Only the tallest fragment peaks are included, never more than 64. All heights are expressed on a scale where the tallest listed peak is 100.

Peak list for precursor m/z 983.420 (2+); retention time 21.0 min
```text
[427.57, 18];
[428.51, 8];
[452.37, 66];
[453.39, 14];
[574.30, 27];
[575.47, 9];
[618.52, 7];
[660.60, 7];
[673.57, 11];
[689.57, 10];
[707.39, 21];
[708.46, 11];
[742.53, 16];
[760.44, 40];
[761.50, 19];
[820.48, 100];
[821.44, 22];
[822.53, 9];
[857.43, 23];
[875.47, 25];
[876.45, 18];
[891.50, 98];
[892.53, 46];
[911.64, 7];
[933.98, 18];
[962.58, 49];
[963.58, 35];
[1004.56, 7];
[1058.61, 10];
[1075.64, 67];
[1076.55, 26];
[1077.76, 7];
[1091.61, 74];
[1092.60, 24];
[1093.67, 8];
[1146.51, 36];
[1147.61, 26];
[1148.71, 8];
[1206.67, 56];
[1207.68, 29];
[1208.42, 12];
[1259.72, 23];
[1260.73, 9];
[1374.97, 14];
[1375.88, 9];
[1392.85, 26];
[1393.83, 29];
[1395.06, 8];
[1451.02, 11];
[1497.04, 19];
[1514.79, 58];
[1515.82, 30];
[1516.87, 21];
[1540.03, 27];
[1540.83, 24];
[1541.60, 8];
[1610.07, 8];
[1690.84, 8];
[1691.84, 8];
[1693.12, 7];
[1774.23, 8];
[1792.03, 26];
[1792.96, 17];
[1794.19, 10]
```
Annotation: y4+ = 574.30 | y5+ +V = 673.57 | y6+ +S = 760.44 | y7+ +D = 875.47 | y8+ +E = 1004.56 | y9+ +A = 1075.64 | y10+ +A = 1146.51 | y11+ +L = 1259.72 | y14+ +PSA = 1514.79 | b5+ = 452.37 | b8+ +PSA = 707.39 | b9+ +L = 820.48 | b10+ +A = 891.50 | b11+ +A = 962.58 | b12+ +E = 1091.61 | b13+ +D = 1206.67 | b15+ +SV = 1392.85 | b16+ +M(+15.99) = 1540.03 | b17+ +C(+47.98) = 1690.84 | b18+ +T = 1792.03 | y6-H2O+ = 742.53 | y7-H2O+ = 857.43 | y9-NH3+ = 1058.61 | b7-H2O+ = 618.52 | b8-H2O+ = 689.57 | b5+ 13C = 453.39 | y4+ 13C = 575.47 | b8+ 13C = 708.46 | y6+ 13C = 761.50 | b9+ 13C = 821.44 | y7+ 13C = 876.45 | b10+ 13C = 892.53 | b11+ 13C = 963.58 | y9+ 13C = 1076.55 | b12+ 13C = 1092.60 | y10+ 13C = 1147.61 | b13+ 13C = 1207.68 | y11+ 13C = 1260.73 | y14+ 13C = 1515.82 | b17+ 13C = 1691.84 | b18+ 13C = 1792.96
Proposed sequence: AAHGDPSALAAEDSVM(+15.99)C(+47.98)TR, probability 85%
Modified residues: oxidation on M16 and trioxidation on C17
Calculated monoisotopic mass: 1964.8204 Da
Explained intensity: 82%
Bonds covered: 12 of 18
Protein: Protease inhibitor (sti1, P61153)
Position in protein: 86-104

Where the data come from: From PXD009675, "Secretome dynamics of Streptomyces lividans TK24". organism=Streptomyces lividans TK24. Experimental condition: strain: TK24; material: culture supernatant (secretome); medium: minimal medium; time: late-log exponential phase; method: in-solution digestion. Cleaved with trypsin. Frag. method: CID. MS2 resolution: low (0.5 m/z tolerance).